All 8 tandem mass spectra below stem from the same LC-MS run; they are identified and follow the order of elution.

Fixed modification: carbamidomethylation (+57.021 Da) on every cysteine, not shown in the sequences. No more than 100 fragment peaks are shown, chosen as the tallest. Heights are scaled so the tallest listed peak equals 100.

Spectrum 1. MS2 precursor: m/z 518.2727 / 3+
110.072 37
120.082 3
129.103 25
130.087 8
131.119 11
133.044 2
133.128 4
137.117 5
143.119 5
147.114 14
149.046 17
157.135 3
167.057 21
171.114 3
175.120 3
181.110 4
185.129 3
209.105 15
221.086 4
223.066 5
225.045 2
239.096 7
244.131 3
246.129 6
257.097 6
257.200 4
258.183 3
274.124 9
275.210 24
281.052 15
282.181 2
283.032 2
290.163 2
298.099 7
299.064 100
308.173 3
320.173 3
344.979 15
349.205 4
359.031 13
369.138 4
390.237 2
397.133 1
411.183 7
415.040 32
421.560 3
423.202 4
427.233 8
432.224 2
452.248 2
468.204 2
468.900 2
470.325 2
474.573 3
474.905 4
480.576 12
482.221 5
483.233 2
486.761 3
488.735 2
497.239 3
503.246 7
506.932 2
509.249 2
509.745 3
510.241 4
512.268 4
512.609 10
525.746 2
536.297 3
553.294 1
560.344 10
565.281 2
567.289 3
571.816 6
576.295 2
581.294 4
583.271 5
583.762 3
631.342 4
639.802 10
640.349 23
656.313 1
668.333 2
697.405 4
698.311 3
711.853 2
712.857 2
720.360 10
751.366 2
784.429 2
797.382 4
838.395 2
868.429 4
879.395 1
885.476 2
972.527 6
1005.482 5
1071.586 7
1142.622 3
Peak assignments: 110.072: imm. H, 129.103: y1-H2O+, 130.087: y1-NH3+, 133.044: imm. C(cam), 147.114: y1+, 246.129: a2+, 257.200: y2-H2O+, 258.183: y2-NH3+, 274.124: b2+, 275.210: y2+, 308.173: internal-HAV, 349.205: y6++, 369.138: internal-CHA, 390.237: y3+, 411.183: b3+, 423.202: internal-HGLD, 427.233: y12+++, 468.204: internal-CHAV, 480.576: y13+++, 482.221: b4+, 486.761: y9++, 497.239: b9++, 512.268: p-H2O+++, 525.746: b10++, 536.297: y10++, 553.294: a5+, 560.344: y5+, 571.816: y11++, 581.294: b5+, 631.342: y12-H2O++, 639.802: b12++, 640.349: y12++, 697.405: y6+, 711.853: y13-NH3++, 720.360: y13++, 751.366: b7-H2O+, 784.429: y7+, 838.395: b8-H2O+, 1071.586: y10+, 1142.622: y11+
Best match: ICHAVSTSHGLDKK, probability 0.99

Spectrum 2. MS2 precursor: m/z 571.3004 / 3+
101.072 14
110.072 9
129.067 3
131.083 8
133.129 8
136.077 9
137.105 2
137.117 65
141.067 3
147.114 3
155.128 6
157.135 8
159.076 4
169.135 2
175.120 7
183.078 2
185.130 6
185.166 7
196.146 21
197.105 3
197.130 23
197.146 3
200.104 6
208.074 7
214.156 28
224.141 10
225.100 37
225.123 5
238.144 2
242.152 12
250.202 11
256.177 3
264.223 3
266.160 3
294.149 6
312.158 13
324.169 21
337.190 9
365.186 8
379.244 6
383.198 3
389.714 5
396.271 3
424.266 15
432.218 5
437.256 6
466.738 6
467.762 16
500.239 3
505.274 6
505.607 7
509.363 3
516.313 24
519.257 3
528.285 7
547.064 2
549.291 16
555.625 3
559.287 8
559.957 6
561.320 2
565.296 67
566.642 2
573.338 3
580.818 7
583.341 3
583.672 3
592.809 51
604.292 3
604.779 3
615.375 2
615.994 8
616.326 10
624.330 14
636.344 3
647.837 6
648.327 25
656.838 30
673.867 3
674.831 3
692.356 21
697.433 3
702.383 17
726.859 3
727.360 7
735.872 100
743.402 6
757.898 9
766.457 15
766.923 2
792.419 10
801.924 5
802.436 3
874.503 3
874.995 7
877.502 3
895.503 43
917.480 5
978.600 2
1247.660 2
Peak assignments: 101.072: a1+, 131.083: internal-SA-CO, 136.077: imm. Y, 141.067: internal-SA-H2O, 159.076: internal-SA, 175.120: y1+, 200.104: internal-AQ, 214.156: a2+, 224.141: b2-H2O+, 225.123: b2-NH3+, 242.152: b2+, 312.158: b3-NH3+, 383.198: b4-NH3+, 389.714: y7++, 467.762: y9++, 528.285: b5+, 549.291: y10++, 565.296: p-H2O+++, 592.809: y11++, 647.837: y12-H2O++, 648.327: y12-NH3++, 656.838: y12++, 692.356: y13++, 726.859: y14-H2O++, 727.360: y14-NH3++, 735.872: y14++, 792.419: y15++, 877.502: y8+, 917.480: y9-NH3+
Best match: QLSAQSYGVTSSTARR, probability 0.99

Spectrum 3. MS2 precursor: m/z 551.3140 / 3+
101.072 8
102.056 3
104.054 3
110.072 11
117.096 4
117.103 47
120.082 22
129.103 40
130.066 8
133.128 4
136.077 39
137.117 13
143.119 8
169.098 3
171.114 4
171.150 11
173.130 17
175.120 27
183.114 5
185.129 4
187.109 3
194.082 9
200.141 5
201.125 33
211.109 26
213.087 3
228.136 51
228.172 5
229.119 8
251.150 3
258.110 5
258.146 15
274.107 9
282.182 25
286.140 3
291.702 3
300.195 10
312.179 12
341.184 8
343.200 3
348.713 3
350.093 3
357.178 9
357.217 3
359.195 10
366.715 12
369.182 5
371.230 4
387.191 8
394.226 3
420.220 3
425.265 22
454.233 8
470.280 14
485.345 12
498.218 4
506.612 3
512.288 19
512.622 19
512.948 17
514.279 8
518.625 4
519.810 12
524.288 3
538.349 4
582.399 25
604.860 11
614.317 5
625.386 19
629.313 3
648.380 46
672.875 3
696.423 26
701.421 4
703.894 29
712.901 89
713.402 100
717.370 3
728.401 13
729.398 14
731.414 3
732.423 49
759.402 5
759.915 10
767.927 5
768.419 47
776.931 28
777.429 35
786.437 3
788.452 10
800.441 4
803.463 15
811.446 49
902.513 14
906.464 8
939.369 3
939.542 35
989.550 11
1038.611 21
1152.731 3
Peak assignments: 101.072: imm. Q, 102.056: imm. E, 110.072: imm. H, 143.119: internal-GI-CO, 171.114: internal-GI, 173.130: internal-SI-CO, 175.120: y1+, 183.114: internal-SI-H2O, 200.141: a2+, 201.125: internal-SI, 211.109: b2-NH3+, 228.136: b2+, 228.172: internal-VK, 251.150: internal-IH, 258.110: internal-QE, 258.146: internal-SGI, 274.107: internal-ESG, 312.179: y2+, 343.200: internal-VKD, 348.713: y6++, 357.178: b3+, 357.217: internal-SGIV, 387.191: internal-ESGI, 425.265: y3+, 470.280: y8++, 514.279: b10++, 519.810: y9++, 538.349: y4+, 604.860: y11++, 614.317: b6+, 625.386: y5+, 648.380: y12++, 696.423: y6+, 703.894: y13-H2O++, 712.901: y13++, 713.402: y13++ 13C, 767.927: y14-H2O++, 768.419: y14-NH3++, 776.931: y14++, 777.429: y14++ 13C, 811.446: y7+, 939.542: y8+, 1038.611: y9+
Best match: VQESGIVKDASIIHR, probability 0.99

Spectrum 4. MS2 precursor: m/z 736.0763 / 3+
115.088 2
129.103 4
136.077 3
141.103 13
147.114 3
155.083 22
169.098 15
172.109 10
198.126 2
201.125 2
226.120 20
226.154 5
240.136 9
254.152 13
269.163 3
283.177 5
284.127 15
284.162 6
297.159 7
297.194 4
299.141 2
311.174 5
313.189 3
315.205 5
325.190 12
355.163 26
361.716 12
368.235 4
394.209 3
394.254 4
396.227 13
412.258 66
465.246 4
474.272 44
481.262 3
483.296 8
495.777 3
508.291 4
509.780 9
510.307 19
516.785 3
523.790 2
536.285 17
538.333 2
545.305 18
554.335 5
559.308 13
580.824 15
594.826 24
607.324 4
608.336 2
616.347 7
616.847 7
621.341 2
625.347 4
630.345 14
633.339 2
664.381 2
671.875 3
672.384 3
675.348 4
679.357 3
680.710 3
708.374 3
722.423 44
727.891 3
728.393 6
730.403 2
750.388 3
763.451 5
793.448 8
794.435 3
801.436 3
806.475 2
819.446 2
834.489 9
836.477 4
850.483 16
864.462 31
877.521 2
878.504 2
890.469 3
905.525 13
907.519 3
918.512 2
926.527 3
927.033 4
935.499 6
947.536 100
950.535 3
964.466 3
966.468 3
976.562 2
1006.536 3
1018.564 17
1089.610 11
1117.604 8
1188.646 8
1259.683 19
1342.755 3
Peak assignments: 129.103: y1-H2O+, 141.103: a2+, 147.114: y1+, 155.083: internal-PG, 169.098: b2+, 201.125: y2-NH3+, 226.120: internal-APG, 240.136: b3+, 254.152: internal-GVP, 283.177: internal-PGK, 284.127: internal-PAD, 297.159: internal-AAPG, 297.194: y3-H2O+, 311.174: internal-GVPG, 313.189: y7++, 315.205: y3+, 325.190: internal-AGVP, 355.163: b4+, 361.716: y8++, 394.209: internal-PGAPA, 396.227: internal-PGVAA, 412.258: y4+, 465.246: internal-PGAPAA, 474.272: y11++, 481.262: b11++, 483.296: y5+, 510.307: internal-PGKAGV, 545.305: y13++, 554.335: y6+, 559.308: b13++, 594.826: b14++, 621.341: b15-H2O++, 630.345: b15++, 708.374: b8+, 722.423: y8+, 730.403: p-NH3+++, 850.483: y10+, 864.462: b10+, 926.527: y22++, 927.033: y22++ 13C, 947.536: y11+, 1089.610: y13+, 1117.604: b13+, 1188.646: b14+, 1259.683: b15+, 1342.755: y16+
Best match: APADPGKAGVPGVAAPGAPAAAPPAK, probability 0.99

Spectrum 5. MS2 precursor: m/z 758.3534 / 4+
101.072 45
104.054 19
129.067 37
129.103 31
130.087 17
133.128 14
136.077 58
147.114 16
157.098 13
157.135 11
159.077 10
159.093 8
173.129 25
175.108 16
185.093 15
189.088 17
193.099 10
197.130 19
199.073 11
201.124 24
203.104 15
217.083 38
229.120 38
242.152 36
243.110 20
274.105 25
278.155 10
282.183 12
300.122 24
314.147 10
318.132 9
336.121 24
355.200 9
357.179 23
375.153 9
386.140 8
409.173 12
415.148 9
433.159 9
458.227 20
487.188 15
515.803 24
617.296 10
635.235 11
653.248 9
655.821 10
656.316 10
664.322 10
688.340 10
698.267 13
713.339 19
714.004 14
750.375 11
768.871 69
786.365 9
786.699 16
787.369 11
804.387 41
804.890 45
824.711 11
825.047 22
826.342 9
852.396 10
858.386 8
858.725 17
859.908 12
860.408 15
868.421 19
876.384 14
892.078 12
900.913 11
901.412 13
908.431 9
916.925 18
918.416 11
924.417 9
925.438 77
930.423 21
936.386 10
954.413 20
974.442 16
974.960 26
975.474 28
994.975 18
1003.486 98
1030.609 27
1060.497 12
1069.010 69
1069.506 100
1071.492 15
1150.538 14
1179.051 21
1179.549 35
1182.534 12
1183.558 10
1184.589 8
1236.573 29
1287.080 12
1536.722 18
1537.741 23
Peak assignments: 101.072: a2+, 104.054: imm. M, 129.067: b2+, 129.103: y1-H2O+, 130.087: y1-NH3+, 136.077: imm. Y, 147.114: y1+, 157.098: internal-GV, 175.108: internal-TT-CO, 185.093: internal-TT-H2O, 189.088: internal-DT-CO, 199.073: internal-DT-H2O, 201.124: internal-LD-CO, 203.104: internal-TT, 217.083: internal-DT, 229.120: internal-LD, 242.152: b3+, 243.110: internal-NQ, 274.105: internal-TDG, 278.155: y2+, 300.122: internal-DTT-H2O, 314.147: internal-NQA, 318.132: internal-DTT, 336.121: internal-DGY, 355.200: internal-PEK, 357.179: b4+, 375.153: internal-TTDG, 433.159: internal-DTTD, 458.227: b5+, 617.296: y15+++, 655.821: y10++, 698.267: y5+, 768.871: y12++, 786.365: y20+++, 786.699: y20+++ 13C, 804.387: y13++, 804.890: y13++ 13C, 824.711: y21+++, 825.047: y21+++ 13C, 826.342: y6+, 858.386: y22+++, 858.725: y22+++ 13C, 859.908: y14-NH3++, 860.408: y14-NH3++ 13C, 868.421: y14++, 876.384: b9-H2O+, 892.078: y23+++, 916.925: y15-NH3++, 918.416: b25+++, 925.438: y15++, 930.423: y24+++, 994.975: y17-NH3++, 1003.486: y17++, 1060.497: y18-NH3++, 1069.010: y18++, 1069.506: y18++ 13C, 1150.538: y19++, 1179.051: y20++, 1179.549: y20++ 13C, 1182.534: y9+, 1236.573: y21++, 1287.080: y22++, 1536.722: y12+
Best match: GALDTTDGYMGVNQAPEKLDKQCEMMK, probability 0.99

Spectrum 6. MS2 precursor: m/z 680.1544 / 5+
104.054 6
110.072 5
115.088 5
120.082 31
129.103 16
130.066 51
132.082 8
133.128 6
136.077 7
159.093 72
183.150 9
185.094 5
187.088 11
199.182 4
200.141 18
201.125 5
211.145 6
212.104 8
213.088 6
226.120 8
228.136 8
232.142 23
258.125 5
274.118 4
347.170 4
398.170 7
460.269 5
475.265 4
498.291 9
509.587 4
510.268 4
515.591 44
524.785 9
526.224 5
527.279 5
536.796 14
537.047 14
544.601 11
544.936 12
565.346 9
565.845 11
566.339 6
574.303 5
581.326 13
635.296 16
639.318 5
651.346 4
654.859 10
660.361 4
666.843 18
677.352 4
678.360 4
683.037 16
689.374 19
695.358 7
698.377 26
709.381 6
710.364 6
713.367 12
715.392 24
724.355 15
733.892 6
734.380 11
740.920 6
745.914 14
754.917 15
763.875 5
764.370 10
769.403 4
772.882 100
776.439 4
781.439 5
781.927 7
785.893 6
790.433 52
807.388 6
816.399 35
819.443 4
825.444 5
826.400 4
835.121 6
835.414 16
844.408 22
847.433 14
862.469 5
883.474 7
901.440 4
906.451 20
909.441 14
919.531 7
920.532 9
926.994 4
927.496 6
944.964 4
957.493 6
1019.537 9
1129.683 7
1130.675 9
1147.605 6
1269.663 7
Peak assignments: 110.072: imm. H, 120.082: imm. F, 159.093: y4+++, 185.094: internal-SP, 201.125: internal-SL, 213.088: internal-PD, 232.142: y2+, 258.125: internal-AW, 274.118: internal-WS, 347.170: y3+, 398.170: internal-PDGQ, 475.265: y4+, 510.268: y9++, 515.591: y14+++, 524.785: b9++, 544.601: y15+++, 544.936: y15+++ 13C, 574.303: y10++, 581.326: b10++, 635.296: y5+, 639.318: internal-PDGQQL, 654.859: b11++, 666.843: y12++, 689.374: b12-H2O++, 698.377: b12++, 724.355: y13++, 745.914: b13-H2O++, 754.917: b13++, 763.875: y14-H2O++, 764.370: y14-NH3++, 772.882: y14++, 781.439: b14-H2O++, 781.927: b14-NH3++, 790.433: b14++, 807.388: y15-H2O++, 816.399: y15++, 835.414: y7+, 883.474: b15++, 906.451: y8+, 909.441: y16++, 926.994: b16++, 927.496: b16++ 13C, 944.964: y17++, 1019.537: y9+, 1147.605: y10+
Best match: LKLQGHQDQIFSLAWSPDGQQLATVCKDGR, probability 0.99

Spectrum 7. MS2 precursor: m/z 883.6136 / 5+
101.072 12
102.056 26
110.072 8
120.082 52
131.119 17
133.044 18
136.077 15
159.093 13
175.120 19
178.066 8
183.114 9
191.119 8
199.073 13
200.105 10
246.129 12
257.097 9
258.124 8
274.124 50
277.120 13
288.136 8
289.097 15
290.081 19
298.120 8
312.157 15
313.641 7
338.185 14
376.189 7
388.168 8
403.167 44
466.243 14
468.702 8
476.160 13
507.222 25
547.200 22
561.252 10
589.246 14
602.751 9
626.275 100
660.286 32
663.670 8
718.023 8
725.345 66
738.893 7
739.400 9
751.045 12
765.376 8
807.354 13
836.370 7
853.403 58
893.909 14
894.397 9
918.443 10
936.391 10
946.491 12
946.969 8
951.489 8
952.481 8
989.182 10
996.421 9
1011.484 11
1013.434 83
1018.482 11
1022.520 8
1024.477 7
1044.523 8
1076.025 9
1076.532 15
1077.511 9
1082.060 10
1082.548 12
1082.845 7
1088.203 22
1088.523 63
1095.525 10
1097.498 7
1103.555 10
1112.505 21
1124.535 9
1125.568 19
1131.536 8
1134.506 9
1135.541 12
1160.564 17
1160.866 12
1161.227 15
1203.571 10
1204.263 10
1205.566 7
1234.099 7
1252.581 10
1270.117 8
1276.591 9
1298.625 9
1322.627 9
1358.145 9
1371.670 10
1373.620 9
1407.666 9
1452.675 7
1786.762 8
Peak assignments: 101.072: imm. Q, 102.056: imm. E, 110.072: imm. H, 120.082: imm. F, 133.044: imm. C(cam), 136.077: imm. Y, 159.093: imm. W, 175.120: y1+, 246.129: a2+, 258.124: internal-WA, 274.124: b2+, 277.120: internal-FE, 289.097: internal-CQ, 290.081: internal-CE, 313.641: y4++, 338.185: y2+, 388.168: internal-VCQ, 403.167: b3+, 466.243: y3+, 476.160: internal-CEW, 507.222: y7++, 547.200: internal-CEWA, 561.252: a4+, 589.246: b4+, 626.275: y4+, 660.286: b5+, 725.345: y5+, 807.354: b6+, 836.370: y6-NH3+, 853.403: y6+, 936.391: b7+, 1013.434: y7+, 1112.505: y8+, 1131.536: b18++, 1134.506: y18++
Best match: ICEWAFESEPLFLQHMKDTHKPGEMPYVCQVCQYR, probability 0.99

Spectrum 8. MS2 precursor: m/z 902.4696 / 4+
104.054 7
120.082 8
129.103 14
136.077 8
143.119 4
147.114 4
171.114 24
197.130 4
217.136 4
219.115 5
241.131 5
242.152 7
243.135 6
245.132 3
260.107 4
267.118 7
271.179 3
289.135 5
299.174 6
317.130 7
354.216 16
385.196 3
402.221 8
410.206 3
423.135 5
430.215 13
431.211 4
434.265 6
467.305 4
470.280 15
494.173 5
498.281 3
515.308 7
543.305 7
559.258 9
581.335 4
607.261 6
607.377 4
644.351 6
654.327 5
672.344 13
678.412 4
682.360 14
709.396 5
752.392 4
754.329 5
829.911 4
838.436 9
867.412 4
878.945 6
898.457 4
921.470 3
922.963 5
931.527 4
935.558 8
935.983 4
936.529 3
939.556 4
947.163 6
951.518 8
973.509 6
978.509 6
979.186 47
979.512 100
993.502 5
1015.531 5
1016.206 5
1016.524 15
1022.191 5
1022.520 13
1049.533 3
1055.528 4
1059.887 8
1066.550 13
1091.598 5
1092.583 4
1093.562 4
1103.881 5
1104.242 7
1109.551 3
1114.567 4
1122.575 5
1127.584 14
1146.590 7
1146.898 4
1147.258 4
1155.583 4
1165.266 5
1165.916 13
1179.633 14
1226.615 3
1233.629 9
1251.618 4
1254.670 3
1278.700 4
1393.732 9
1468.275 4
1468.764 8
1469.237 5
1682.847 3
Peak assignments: 104.054: imm. M, 120.082: imm. F, 129.103: y1-H2O+, 136.077: imm. Y, 143.119: a2+, 147.114: y1+, 171.114: b2+, 242.152: b3+, 243.135: internal-LE, 245.132: internal-ML, 260.107: internal-AGM, 271.179: a4+, 289.135: internal-CK, 299.174: b4+, 317.130: internal-GAGM, 402.221: a5+, 430.215: b5+, 434.265: y4+, 470.280: internal-PPFK, 515.308: a6+, 543.305: b6+, 581.335: y5+, 644.351: a7+, 654.327: b7-H2O+, 672.344: b7+, 682.360: internal-PPFKPD, 709.396: y6+, 838.436: y7+, 922.963: y15++, 951.518: y8+, 979.186: y25+++, 979.512: y16++, 1022.191: y26+++, 1022.520: y26+++ 13C, 1049.533: y9-NH3+, 1059.887: y27+++, 1066.550: y9+, 1122.575: y29+++, 1127.584: y19++, 1165.266: y31+++, 1179.633: y10+, 1233.629: y21++, 1278.700: y11+, 1393.732: y12+, 1468.275: y25++
Best match: LGAGMLEPPFKPDPQAIYCKDVLDIEQFSTVK, probability 0.99

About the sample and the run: Source organism: Homo sapiens. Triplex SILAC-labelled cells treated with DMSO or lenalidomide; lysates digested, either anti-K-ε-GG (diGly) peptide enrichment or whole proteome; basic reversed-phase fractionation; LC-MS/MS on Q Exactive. Sample conditions: extract: whole proteome; method: triplex SILAC (light/medium/heavy), basic reversed-phase fractionation, Q Exactive; silac mix: light DMSO, medium lenalidomide 1 uM, heavy lenalidomide 10 uM; fraction: 23. Proteins were subjected to digestion with trypsin. Fragmented by HCD.